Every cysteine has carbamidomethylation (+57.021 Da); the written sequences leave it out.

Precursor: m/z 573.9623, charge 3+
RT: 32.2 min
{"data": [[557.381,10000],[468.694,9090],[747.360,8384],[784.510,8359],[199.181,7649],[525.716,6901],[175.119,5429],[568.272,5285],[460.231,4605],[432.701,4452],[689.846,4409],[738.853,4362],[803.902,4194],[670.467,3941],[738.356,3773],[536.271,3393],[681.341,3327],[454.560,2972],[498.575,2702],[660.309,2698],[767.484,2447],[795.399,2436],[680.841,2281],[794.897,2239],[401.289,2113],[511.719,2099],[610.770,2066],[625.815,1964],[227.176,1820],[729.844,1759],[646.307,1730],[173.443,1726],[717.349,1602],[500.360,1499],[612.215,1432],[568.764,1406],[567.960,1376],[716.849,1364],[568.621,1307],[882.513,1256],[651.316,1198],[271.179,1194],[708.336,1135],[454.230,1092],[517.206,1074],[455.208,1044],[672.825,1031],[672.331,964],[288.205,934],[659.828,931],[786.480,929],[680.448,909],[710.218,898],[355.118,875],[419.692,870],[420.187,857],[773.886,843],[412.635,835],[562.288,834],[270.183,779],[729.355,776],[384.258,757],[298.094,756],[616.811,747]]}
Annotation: {"175.12": "y_1 +R", "288.21": "y_2 +L", "401.29": "y_3 +L", "500.36": "y_4 +V", "557.38": "y_5 +G", "670.47": "y_6 +I", "784.51": "y_7 +N", "625.82": "y_12^2", "689.85": "y_13^2 +Q", "460.23": "y_13^3", "747.36": "y_14^2 +D", "498.58": "y_14^3", "803.90": "y_15^2 +L", "536.27": "y_15^3", "227.18": "b_2 +LL", "271.18": "y_2-NH3", "384.26": "y_3-NH3", "767.48": "y_7-NH3", "616.81": "y_12-H2O^2", "680.84": "y_13-H2O^2", "738.36": "y_14-H2O^2", "738.85": "y_14-NH3^2", "794.90": "y_15-H2O^2", "199.18": "a_2", "567.96": "precursor-H2O^3", "270.18": "int IGV", "681.34": "y_13-H2O^2+i", "795.40": "y_15-H2O^2+i"}
Top hit: LLDQGQAGDNIGVLLR + a calcium ion in place of two protons (+37.947 Da) (site open)
Conf.: high
Species: Fusobacterium nucleatum
Measured neutral mass: 1718.865 Da

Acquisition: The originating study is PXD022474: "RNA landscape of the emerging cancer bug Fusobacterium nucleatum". Sample organism: Fusobacterium nucleatum subsp. nucleatum ATCC 23726. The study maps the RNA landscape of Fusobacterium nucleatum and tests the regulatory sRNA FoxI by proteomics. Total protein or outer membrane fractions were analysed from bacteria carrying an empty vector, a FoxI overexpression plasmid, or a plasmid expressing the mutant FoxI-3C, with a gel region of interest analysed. Sample conditions: strain: ATCC 23726. Cleavage enzyme: trypsin. MS/MS on Orbitrap Fusion, fragmentation by HCD.